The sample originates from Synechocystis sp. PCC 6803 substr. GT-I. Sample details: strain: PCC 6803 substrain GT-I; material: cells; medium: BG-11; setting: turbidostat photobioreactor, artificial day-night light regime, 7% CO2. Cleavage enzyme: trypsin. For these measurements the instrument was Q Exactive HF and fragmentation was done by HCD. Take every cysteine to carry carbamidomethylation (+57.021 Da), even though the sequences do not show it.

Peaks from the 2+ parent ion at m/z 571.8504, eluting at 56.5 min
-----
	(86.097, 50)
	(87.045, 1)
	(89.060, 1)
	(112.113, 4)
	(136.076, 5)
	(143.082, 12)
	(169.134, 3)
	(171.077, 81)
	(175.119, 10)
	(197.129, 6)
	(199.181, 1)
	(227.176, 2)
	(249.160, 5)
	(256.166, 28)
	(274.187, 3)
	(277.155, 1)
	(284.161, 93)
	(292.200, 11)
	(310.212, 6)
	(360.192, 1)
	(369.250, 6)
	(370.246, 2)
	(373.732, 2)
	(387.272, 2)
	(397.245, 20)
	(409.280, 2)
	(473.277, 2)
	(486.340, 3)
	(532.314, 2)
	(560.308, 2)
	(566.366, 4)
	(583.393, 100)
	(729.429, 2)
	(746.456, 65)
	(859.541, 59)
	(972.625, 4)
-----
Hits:
1. [+26.0157]-SGILYPVIVR, probability 0.85
2. other, probability 0.15
Modified residues: an acetaldehyde adduct on the N-terminus | Calculated monoisotopic mass: 1141.6859 Da | Error: +0.3 ppm | Explained intensity: 99% | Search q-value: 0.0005 | Source protein: Photosystem I reaction center subunit IV (psaE, P12975) | Location: 31-40 | Stretches of unproven order: S1-G2
What each peak is: y1 = 175.119; y2 = 274.187; y3 = 387.272; y4 = 486.340; y5 = 583.393; y5^2 = 292.200; y6 = 746.456; y6^2 = 373.732; y7 = 859.541; y8 = 972.625; b2 = 171.077; b3 = 284.161; b4 = 397.245; b5 = 560.308; y3-17 = 370.246; y5-17 = 566.366; y6-17 = 729.429; a2 = 143.082; a3 = 256.166; a4 = 369.250; a5 = 532.314; internal PV-28 = 169.134; internal PV = 197.129; internal IL-28 = 199.181; internal IL = 227.176; internal LY-28 = 249.160; internal LY = 277.155; internal PVI = 310.212; internal YPV = 360.192; internal PVIV = 409.280; internal LYPV = 473.277; imm. L/I = 86.097; imm. Y = 136.076